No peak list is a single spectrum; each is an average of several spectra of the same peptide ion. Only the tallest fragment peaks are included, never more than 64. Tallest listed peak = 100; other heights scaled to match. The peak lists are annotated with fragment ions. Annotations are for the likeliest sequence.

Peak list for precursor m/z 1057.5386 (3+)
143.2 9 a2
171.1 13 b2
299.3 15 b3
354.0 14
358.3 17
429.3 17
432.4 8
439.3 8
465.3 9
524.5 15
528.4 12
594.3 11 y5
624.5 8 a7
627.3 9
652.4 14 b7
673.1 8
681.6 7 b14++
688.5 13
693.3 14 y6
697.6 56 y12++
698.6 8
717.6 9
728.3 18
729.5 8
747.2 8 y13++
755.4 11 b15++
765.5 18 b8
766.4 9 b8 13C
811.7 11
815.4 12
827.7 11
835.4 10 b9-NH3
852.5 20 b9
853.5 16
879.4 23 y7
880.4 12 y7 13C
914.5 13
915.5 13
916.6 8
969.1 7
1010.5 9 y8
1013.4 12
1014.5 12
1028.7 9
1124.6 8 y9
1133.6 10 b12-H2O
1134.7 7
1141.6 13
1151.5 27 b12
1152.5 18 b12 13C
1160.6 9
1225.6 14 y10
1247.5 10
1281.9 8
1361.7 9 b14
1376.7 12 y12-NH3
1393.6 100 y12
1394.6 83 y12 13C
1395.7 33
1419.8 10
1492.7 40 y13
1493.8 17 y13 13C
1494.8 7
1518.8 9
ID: AVQPGAQISPTTPLM(+15.99)AVVPATNMWVDANFK
Est. probability: 99%
Modifications: oxidation on M15; Theoretical neutral mass: 3169.5940 Da; Intensity explained: 60%; Protein's organism: Escherichia coli

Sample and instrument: Sample: Escherichia coli. The method of fragmentation was HCD. Low-resolution MS/MS; allow 0.5 m/z on fragment masses.